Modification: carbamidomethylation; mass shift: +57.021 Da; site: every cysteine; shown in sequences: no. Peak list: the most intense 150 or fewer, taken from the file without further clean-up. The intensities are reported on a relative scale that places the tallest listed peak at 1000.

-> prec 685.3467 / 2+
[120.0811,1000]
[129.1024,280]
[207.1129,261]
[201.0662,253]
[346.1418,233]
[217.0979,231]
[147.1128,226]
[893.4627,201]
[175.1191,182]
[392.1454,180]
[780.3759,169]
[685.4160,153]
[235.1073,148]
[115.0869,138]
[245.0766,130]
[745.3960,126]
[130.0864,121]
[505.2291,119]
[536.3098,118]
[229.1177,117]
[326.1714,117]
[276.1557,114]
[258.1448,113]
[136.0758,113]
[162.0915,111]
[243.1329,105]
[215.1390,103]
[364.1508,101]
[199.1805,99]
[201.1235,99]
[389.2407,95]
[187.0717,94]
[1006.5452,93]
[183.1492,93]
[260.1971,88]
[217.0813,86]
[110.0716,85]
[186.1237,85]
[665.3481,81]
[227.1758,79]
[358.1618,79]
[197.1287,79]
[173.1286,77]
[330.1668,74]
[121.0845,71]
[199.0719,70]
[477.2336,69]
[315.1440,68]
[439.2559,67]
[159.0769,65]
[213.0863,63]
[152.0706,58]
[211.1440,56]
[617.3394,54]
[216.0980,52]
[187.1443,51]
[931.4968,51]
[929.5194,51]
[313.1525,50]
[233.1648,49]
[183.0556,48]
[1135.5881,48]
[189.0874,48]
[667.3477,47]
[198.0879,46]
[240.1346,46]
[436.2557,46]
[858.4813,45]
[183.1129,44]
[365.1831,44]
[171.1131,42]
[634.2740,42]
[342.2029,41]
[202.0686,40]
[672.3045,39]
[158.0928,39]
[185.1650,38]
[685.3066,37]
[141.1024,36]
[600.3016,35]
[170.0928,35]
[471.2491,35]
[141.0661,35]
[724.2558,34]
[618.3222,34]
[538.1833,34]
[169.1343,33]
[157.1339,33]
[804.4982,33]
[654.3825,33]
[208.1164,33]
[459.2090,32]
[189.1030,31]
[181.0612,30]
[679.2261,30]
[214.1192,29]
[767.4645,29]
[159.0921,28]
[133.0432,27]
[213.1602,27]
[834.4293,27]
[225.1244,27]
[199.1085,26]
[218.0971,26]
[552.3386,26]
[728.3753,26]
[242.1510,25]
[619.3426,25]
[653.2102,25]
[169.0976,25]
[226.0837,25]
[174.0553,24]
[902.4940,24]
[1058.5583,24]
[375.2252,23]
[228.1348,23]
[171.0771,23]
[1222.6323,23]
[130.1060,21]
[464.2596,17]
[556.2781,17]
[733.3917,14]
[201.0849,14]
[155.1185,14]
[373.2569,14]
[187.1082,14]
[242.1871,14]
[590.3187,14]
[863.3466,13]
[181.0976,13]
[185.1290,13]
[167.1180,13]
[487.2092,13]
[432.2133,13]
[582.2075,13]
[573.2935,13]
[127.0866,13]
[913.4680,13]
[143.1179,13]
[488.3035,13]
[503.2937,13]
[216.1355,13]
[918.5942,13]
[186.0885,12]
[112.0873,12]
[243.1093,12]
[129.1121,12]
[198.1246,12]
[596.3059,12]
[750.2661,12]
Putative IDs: {"FSELIDEFIEK": "very strong"}
Modifications: none
Precursor error: -1.8 ppm
Intensity explained: 44%
Bonds covered: 10 of 10
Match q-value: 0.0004
Precursor neutral mass: 1368.679 Da
Order not shown by the fragments: none
Marked peaks: Imm-F = 120.0811; Imm-F isotope = 121.0845; y1-H2O = 129.1024; y1-NH3 = 130.0864; y1-H2O isotope = 130.1060; y1 = 147.1128; a2 = 207.1129; a2 isotope = 208.1164; b2-H2O = 217.0979; b2 = 235.1073; y2-H2O = 258.1448; y2 = 276.1557; int SEL = 330.1668; int LID = 342.2029; b3-H2O = 346.1418; int IDE = 358.1618; b3 = 364.1508; y3 = 389.2407; int DEF = 392.1454; b4 = 477.2336; int IDEF = 505.2291; y4 = 536.3098; b5 = 590.3187; y5 = 665.3481; y6 = 780.3759; y7 = 893.4627; y8 = 1006.5452; y9 = 1135.5881; y10 = 1222.6323

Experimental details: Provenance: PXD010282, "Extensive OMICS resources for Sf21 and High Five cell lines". Species listed for the study: Spodoptera frugiperda and Trichoplusia ni. Sample conditions: strain: Sf21; material: cells; extract: tryptic peptides, high pH reversed-phase prefractionated; method: MaxQuant Andromeda peak list, HCD FTMS. Cleaved with trypsin. Multiply charged fragments may be listed at their singly charged m/z, since the data were charge-deconvoluted.